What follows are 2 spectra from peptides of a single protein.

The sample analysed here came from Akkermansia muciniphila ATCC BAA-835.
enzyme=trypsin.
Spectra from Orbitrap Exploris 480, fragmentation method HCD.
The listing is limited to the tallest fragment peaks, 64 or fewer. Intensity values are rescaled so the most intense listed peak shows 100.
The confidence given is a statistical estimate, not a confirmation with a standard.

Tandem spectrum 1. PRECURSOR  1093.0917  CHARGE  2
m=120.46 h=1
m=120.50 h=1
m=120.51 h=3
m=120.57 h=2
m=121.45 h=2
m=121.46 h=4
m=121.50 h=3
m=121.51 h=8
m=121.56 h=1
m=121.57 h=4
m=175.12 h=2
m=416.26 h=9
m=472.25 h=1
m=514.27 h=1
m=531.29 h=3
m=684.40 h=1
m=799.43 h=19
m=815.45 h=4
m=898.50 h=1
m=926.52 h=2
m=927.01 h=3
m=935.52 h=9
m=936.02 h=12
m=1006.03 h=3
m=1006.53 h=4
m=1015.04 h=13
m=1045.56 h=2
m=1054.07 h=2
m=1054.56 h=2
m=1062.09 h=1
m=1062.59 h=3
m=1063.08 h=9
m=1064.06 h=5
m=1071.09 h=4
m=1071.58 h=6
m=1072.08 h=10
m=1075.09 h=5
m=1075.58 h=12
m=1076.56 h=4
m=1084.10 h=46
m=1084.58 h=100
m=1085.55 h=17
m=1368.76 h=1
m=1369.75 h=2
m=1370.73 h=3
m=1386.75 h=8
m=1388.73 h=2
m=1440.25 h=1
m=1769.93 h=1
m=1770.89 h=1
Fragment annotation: y1 +R (175.12), y3 +QI (416.26), y4 +D (531.29), y6 +QR (815.45), y11 (1386.75), y15++ (935.52), b4 (472.25), b6 +VL (684.40), b7 +D (799.43), b8 +V (898.50), b9 +F (1045.56), b12 +PVE (1370.73), b15 +QRD (1769.93), b17++ +QI (1006.03), y4-NH3 (514.27), y15-H2O++ (926.52), y15-NH3++ (927.01), parent-NH3++ (1084.58), y15++ M+1 (936.02), b17++ M+1 (1006.53)
Sequence: TVDRVLDVFPVEQRDQIR (near certain, 99%)

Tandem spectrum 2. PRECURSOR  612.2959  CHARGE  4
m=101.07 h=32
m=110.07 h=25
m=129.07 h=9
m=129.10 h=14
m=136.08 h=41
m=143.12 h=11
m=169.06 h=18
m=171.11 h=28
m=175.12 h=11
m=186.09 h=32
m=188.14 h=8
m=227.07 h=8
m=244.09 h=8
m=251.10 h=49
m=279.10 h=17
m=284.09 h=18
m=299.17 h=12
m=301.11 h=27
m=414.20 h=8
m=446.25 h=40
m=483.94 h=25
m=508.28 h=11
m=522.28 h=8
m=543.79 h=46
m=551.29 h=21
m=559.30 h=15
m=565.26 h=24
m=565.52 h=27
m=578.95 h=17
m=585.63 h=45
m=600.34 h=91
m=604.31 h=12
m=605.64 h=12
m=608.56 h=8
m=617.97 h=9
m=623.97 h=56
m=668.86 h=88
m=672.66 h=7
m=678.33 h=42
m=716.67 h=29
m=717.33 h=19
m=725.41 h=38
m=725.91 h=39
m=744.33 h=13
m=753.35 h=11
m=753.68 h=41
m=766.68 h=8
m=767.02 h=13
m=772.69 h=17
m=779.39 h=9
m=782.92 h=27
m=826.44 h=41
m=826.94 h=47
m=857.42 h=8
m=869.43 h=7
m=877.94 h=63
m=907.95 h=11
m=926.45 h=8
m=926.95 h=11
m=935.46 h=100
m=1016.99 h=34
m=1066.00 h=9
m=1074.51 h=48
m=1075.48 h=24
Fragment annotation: y1 +R (175.12), y4 +PTW (559.30), y8++ (508.28), y9++ +A (543.79), y10++ +L (600.34), y11++ +H (668.86), y11+++ (446.25), y12++ +I (725.41), y12+++ (483.94), y13++ +D (782.92), y13+++ (522.28), y14++ +S (826.44), y14+++ (551.29), y15++ +C (877.94), y15+++ (585.63), y16++ +D (935.46), y16+++ (623.97), y17++ +Y (1016.99), y17+++ (678.33), y18++ +D (1074.51), y18+++ (716.67), b2 +LG (171.11), b3 +Q (299.17), b4 +D (414.20), y15-NH3++ (869.43), y16-H2O++ (926.45), y16-NH3++ (926.95), y18-NH3++ (1066.00), a2 (143.12), int(GQ) (186.09), int(QD) (244.09), int(DY-CO) (251.10), int(DY) (279.10), int(GQD) (301.11), immonium Q (101.07), immonium H (110.07), immonium Y (136.08), y12++ M+1 (725.91), y14++ M+1 (826.94)
Sequence: LGQDYDCSDIHLAVNSRPTWR (near certain, 99%)

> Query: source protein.
Twitching motility protein (Amuc_0165, B2ULW5).

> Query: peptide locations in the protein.
LGQDYDCSDIHLAVNSRPTWR (15-35), TVDRVLDVFPVEQRDQIR (244-261).

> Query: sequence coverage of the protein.
11% (39 of 360 residues).